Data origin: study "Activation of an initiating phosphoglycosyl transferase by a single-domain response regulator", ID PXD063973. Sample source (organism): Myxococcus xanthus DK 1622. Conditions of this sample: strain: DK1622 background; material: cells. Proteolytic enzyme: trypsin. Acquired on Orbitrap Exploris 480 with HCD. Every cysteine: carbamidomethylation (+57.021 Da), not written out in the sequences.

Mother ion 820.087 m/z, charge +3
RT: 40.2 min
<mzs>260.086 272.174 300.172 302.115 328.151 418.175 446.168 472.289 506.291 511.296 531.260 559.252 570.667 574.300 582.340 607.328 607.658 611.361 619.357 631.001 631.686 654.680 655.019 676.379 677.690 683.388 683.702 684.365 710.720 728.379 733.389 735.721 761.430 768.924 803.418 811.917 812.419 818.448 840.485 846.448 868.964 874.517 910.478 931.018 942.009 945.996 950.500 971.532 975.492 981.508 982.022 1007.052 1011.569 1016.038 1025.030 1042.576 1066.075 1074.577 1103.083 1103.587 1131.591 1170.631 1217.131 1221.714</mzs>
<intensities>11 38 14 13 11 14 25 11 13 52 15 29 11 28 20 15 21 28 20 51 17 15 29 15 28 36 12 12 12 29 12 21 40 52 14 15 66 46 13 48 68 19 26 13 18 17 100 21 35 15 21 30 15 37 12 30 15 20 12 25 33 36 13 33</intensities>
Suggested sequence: SGDWLYTVADEPLHLAAFPLSR 99%
Chemical formula: C114H168N28O33
Calculated mass: 2457.2329 Da
Explained intensity: 36%
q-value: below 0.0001
From protein: Uncharacterized protein (MXAN_0377, Q1DFC2)
Position in protein: 33-54
Taxon: Myxococcus xanthus
Neutral mass: 2457.239 Da
Fragment annotation:
260.086	b3
418.175	a4
446.168	b4
472.289	y4
506.291	y9++
531.260	a5
559.252	b5
611.361	y11++
619.357	y5
733.389	y13++
761.430	y7
768.924	y14++
818.448	y15++
868.964	y16++
874.517	y8
950.500	y17++
1007.052	y18++
1011.569	y9
1221.714	y11
Probable co-eluting peptide: RGQGPETTIVHHAAPAPVAASVGVEYTAPAAPR [z=4] - y2 272.174, y5 511.296, y6 582.340, y7 683.388, y8 846.448, y9 975.492